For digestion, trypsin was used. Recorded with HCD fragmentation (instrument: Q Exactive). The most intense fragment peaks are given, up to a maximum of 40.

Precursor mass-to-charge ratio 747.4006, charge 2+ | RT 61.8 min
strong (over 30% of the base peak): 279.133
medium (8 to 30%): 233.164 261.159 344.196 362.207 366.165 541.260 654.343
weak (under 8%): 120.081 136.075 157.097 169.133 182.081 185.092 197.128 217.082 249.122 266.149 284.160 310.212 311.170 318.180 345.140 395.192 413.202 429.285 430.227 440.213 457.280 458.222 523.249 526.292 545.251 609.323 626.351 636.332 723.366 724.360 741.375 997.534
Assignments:
182.081  y1 +Y
279.133  y2 +P
366.165  y3 +S
261.159  b2 +IF
362.207  b3 +T
344.196  b3-H2O
457.280  b4-H2O
997.534  b9-H2O
233.164  a2
157.097  int SP-CO
169.133  int PV-CO
185.092  int SP
197.128  int PV
217.082  int SE
249.122  int FT
266.149  int PVS-H2O
284.160  int PVS
310.212  int LPV
345.140  int SEQ
413.202  int PVSE
458.222  int SEQI
541.260  int PVSEQ
654.343  int PVSEQI
120.081  immonium F
136.075  immonium Y
Best hit: IFTLPVSEQISPY (confidence 0.80)